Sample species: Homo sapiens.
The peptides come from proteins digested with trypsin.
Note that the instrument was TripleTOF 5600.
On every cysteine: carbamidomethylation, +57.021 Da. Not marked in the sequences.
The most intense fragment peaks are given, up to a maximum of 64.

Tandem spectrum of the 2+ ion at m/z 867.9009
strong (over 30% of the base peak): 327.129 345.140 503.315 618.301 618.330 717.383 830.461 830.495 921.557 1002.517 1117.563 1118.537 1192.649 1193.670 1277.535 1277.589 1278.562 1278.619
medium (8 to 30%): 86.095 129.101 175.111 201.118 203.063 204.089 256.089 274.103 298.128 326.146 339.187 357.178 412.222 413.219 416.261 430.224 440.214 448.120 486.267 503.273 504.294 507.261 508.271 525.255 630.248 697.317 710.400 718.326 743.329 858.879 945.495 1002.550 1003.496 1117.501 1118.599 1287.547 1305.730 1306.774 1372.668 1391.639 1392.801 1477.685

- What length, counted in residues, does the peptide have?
  Its length is 16 residues.

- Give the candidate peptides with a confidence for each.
  1. AADSICDGDLVDSQIR	near certain

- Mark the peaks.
  416.261: y3 +QIR, 618.330: y5 +DS, 717.383: y6 +V, 830.461: y7 +L, 945.495: y8 +D, 1002.517: y9 +G, 1117.563: y10 +D, 1277.589: y11 +C, 1477.685: y13 +SI, 345.140: b4, 1117.501: b11, 486.267: y4-NH3, 1372.668: y12-H2O, 327.129: b4-H2O, 440.214: b5-H2O, 274.103: int ADS, 86.095: imm L/I

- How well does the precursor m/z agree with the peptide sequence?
  The calculated m/z comes out at 867.9018, for an error of -1.0 ppm.

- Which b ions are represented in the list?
  b4 and b11.

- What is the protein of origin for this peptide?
  Replication factor C subunit 1 (RFC1, P35251), residues 911 to 926.